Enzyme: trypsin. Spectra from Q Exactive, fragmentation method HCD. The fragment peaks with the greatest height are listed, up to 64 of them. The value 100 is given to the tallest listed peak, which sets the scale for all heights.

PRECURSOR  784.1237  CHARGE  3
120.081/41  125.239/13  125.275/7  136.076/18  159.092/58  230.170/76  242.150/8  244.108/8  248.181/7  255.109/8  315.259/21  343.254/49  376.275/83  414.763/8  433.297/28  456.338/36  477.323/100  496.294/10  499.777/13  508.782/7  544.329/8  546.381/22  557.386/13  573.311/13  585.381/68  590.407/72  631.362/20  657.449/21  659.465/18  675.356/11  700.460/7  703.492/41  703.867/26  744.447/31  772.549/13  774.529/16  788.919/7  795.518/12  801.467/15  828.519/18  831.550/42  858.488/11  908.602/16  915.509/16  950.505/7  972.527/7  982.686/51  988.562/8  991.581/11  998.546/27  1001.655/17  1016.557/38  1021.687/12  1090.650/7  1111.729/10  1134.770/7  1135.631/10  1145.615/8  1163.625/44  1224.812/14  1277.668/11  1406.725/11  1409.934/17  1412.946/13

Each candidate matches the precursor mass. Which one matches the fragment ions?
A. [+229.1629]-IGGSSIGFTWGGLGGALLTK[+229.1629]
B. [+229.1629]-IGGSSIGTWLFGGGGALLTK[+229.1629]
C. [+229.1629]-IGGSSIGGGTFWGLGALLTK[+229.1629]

C
The b and y ion matches total 12 for A, 11 for B and 17 for C.

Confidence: 0.99
Identified fragments: immonium F = 120.08; immonium W = 159.09; cleaved tag = 230.17; internal LGA = 242.15; internal WG = 244.11; a1 = 315.26; b1 = 343.25; y1 = 376.28; y2 = 477.32; b4 = 544.33; y3 = 590.41; b5 = 631.36; y4 = 703.49; b6 = 744.45; y5 = 774.53; b7 = 801.47; y6 = 831.55; b8 = 858.49; b9 = 915.51; a10 = 988.56; b10-H2O = 998.55; y8 = 1001.66; b10 = 1016.56; a11 = 1135.63; b11-H2O = 1145.62; b11 = 1163.63; b13 = 1406.73
Apparently also in the isolation window: [+229.1629]-LLEPLLLLGK[+229.1629]/2 at m/z 784.03, with y2 = 433.30; b2 = 456.34; y3 = 546.38; b3 = 585.38; y4 = 659.47; y5 = 772.55; b5 = 795.52; b6 = 908.60; y7 = 982.69; b7 = 1021.69; y8 = 1111.73; b8 = 1134.77; y9 = 1224.81